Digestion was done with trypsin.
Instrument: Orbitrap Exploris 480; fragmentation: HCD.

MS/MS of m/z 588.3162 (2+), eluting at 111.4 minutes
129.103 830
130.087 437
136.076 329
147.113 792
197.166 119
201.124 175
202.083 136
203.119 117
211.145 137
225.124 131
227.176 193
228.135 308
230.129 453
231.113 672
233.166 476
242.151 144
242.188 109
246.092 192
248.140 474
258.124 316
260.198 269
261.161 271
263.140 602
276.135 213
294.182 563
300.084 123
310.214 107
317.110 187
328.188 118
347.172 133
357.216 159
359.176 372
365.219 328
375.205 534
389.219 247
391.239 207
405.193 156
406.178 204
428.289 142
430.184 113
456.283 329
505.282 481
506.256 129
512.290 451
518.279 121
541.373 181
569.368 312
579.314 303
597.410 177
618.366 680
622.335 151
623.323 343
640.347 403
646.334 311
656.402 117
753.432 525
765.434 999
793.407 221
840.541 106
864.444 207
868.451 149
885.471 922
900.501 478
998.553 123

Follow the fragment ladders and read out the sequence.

Given a precursor m/z of 588.3162 and a charge of 2+, the neutral mass equals 1174.618 Da.

y ladder from the C-terminus, baseline water + proton = 19.018:
y1 147.113: +128.095 = K
y2 294.182: +147.069 = F
y3 365.219: +71.037 = A
y4 512.290: +147.071 = F
y5 640.347: +128.057 = Q
y6 753.432: +113.085 = L/I
y7 900.501: +147.069 = F
What remains between the final y ion and the whole peptide (MH+)? 275.12 = a gap consistent with F + Q, or K + M(+15.99)

The steps fix <gap 275.12>FLQFAFK, where a mass stands for residues that they leave open. Mass does not tell L from I, so L stands for either.

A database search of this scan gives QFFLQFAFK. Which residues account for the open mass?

- QF: calculated 275.127, observed 275.12
Whole peptide: calculated 1174.618 Da, measured 1174.618.

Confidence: 99%
Matched peaks: [(147.11, "y1 +K"), (294.18, "y2 +F"), (365.22, "y3 +A"), (512.29, "y4 +F"), (640.35, "y5 +Q"), (753.43, "y6 +L"), (900.50, "y7 +F"), (276.14, "b2 +QF"), (129.10, "y1-H2O"), (130.09, "y1-NH3"), (623.32, "y5-NH3"), (258.12, "b2-H2O"), (405.19, "b3-H2O"), (406.18, "b3-NH3"), (518.28, "b4-H2O"), (646.33, "b5-H2O"), (793.41, "b6-H2O"), (864.44, "b7-H2O"), (248.14, "a2"), (579.31, "precursor-H2O 2+"), (347.17, "internal QFA"), (389.22, "internal FLQ")]
Probable co-eluting peptide: KLDVLSNDLFINMLK (3+, m/z 588.33): b2 242.19, y2 260.20, b3 357.22, y3 391.24, b4 456.28, y4 505.28, b5 569.37, y5 618.37, b6 656.40, y6 765.43, b8 885.47, b9 998.55